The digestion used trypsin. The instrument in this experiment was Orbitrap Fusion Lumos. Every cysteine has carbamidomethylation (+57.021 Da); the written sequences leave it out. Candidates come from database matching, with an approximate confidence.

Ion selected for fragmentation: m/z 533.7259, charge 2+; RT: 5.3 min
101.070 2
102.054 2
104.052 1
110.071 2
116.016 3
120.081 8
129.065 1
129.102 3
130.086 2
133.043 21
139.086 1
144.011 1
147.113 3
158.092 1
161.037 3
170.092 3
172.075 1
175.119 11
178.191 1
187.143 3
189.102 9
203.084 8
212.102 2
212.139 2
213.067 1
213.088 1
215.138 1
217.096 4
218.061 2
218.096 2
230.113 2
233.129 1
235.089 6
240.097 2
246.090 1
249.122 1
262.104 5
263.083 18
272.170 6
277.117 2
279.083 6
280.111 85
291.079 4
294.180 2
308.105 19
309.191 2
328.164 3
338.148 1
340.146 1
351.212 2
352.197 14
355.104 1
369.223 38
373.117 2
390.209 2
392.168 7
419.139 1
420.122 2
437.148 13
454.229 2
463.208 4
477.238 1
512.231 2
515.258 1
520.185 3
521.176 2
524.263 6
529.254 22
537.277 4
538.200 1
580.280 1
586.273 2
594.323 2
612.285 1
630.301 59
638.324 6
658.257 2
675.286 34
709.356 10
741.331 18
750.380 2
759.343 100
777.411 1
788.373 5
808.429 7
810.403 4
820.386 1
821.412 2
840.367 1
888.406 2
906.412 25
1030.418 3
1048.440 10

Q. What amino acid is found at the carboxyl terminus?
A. Arginine (R)

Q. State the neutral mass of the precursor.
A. Take the m/z, subtract 1.00728, multiply what remains by 2, and you get 1065.437 Da.

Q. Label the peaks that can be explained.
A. [(102.05, "E immonium"), (120.08, "F immonium"), (133.04, "a1+"), (158.09, "y1-NH3+"), (175.12, "y1+"), (249.12, "internal FE-CO"), (272.17, "y2+"), (277.12, "internal FE"), (280.11, "a2+"), (308.11, "b2+"), (351.21, "y3-H2O+"), (352.20, "y3-NH3+"), (369.22, "y3+"), (419.14, "b3-H2O+"), (437.15, "b3+"), (512.23, "y4-NH3+"), (520.19, "b4-H2O+"), (529.25, "y4+"), (538.20, "b4+"), (612.29, "y5-H2O+"), (630.30, "y5+"), (741.33, "y6-H2O+"), (759.34, "y6+"), (888.41, "y7-H2O+"), (906.41, "y7+")]

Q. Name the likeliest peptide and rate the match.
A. CFETCPPR (99%)

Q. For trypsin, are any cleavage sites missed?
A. Missed cleavages: none.